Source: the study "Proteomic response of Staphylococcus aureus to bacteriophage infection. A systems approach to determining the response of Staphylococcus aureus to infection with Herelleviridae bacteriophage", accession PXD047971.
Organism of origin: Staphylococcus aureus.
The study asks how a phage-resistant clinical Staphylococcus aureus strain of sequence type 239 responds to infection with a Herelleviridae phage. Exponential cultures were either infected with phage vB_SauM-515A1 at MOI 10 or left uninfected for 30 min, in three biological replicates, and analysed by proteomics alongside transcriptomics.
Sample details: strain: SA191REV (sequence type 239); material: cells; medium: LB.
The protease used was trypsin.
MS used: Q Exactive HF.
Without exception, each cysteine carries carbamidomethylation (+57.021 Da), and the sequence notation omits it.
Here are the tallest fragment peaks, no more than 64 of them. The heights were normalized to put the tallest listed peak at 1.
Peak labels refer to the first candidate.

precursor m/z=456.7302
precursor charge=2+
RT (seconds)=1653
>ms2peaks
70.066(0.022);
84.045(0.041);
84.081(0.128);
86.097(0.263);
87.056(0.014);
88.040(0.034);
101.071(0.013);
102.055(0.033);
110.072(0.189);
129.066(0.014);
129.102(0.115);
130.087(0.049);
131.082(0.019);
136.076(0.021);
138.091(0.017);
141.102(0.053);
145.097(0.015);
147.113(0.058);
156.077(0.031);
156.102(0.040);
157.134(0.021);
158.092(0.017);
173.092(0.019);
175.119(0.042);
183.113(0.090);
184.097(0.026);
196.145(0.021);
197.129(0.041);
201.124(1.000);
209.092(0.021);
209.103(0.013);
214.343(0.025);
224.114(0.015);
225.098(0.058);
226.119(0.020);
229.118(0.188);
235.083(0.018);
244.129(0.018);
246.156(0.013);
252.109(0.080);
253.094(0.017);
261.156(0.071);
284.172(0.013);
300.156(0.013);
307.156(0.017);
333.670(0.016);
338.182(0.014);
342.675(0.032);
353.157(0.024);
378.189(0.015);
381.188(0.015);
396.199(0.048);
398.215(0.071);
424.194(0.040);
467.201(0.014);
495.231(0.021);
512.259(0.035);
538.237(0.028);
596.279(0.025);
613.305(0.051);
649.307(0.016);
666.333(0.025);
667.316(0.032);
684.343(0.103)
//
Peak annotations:
- 147.113: y1 +K
- 261.156: y2 +N
- 398.215: y3 +H
- 512.259: y4 +N
- 613.305: y5 +T
- 307.156: y5 2+
- 684.343: y6 +A
- 342.675: y6 2+
- 229.118: b2 +DL
- 300.156: b3 +A
- 129.102: y1-H2O
- 130.087: y1-NH3
- 244.129: y2-NH3
- 381.188: y3-NH3
- 495.231: y4-NH3
- 596.279: y5-NH3
- 666.333: y6-H2O
- 667.316: y6-NH3
- 333.670: y6-H2O 2+
- 88.040: a1
- 201.124: a2
- 145.097: int. AT-CO
- 173.092: int. AT
- 224.114: int. NH-CO
- 252.109: int. NH
- 353.157: int. TNH
- 424.194: int. ATNH
- 467.201: int. TNHN
- 84.081: imm K-NH3
- 86.097: imm L/I
- 87.056: imm N
- 110.072: imm H
Possible peptides:
1. DLATNHNK | 99%
PTMs: none; Error: -0.3 ppm; Share of listed intensity explained: 76%; Bonds covered: 6 of 7; Order taken from the database: D1-L2